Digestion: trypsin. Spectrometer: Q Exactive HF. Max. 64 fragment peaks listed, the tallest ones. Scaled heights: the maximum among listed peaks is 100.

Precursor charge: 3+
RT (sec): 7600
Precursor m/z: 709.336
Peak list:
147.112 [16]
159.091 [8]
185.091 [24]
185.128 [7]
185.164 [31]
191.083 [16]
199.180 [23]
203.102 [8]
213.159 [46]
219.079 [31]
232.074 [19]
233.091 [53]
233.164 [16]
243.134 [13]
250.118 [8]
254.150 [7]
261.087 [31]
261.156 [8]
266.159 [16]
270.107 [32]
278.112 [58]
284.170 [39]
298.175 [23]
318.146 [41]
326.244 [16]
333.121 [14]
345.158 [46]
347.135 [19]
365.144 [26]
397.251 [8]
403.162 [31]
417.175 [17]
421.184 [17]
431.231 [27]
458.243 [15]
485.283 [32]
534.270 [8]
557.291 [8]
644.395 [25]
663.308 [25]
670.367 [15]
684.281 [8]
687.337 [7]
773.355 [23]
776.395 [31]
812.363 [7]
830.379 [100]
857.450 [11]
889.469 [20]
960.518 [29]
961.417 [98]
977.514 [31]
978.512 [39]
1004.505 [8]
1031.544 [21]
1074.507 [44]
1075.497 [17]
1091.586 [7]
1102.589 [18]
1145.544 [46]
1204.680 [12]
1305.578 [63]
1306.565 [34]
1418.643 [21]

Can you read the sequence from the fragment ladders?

A neutral mass of 2124.986 Da follows from the precursor at m/z 709.336 with charge 3+.

y series, read from the C-terminus, starting from water plus a proton (19.018):
y1 147.112: +128.094 = K
y2 284.170: +137.058 = H
y3 397.251: +113.081 = L/I
y4 557.291: +160.040 = C(+57.02)
y6 773.355: +216.064 = a gap, perhaps D + T, or E + S
y7 830.379: +57.024 = G
y8 961.417: +131.038 = M
y9 1074.507: +113.090 = L/I
y10 1145.544: +71.037 = A
y11 1305.578: +160.034 = C(+57.02)
y12 1418.643: +113.065 = L/I
Spacing between the final y ion and MH+: 707.35 = unidentified residues

From the N-terminus, the b series, with one proton (1.007) as its origin:
b2 278.112: +277.105 = a gap, perhaps N + Y
b3 365.144: +87.032 = S

From b 365.144, y 1418.643 and the neutral mass: 343.21 = unidentified residues

Result: <277.105>S<343.21>LC[Carbamidomethyl]ALMG<216.064>C[Carbamidomethyl]LHK, incomplete where a mass is shown. L is written for L/I.

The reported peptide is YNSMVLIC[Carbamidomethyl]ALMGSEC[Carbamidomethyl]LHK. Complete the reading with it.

277.105: YN, 277.106 by calculation
343.21: MVL, 343.193 by calculation
216.064: SE, 216.075 by calculation
The whole peptide comes to 2124.983 Da, against 2124.986 measured.

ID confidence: confident, 99%
Assignments:
| m/z | ion |
|---|---|
| 147.112 | y(1) |
| 250.118 | a(2) |
| 261.087 | b(2)-NH3 |
| 266.159 | y(2)-H2O |
| 278.112 | b(2) |
| 284.170 | y(2) |
| 318.146 | internal-SMV |
| 326.244 | internal-VLI |
| 333.121 | internal-NSM |
| 345.158 | internal-IC[Carbamidomethyl]A |
| 347.135 | b(3)-H2O |
| 365.144 | b(3) |
| 397.251 | y(3) |
| 403.162 | internal-EC[Carbamidomethyl]L |
| 431.231 | internal-SMVL |
| 458.243 | internal-LIC[Carbamidomethyl]A |
| 557.291 | y(4) |
| 773.355 | y(6) |
| 812.363 | y(7)-H2O |
| 830.379 | y(7) |
| 961.417 | y(8) |
| 1074.507 | y(9) |
| 1145.544 | y(10) |
| 1305.578 | y(11) |
| 1418.643 | y(12) |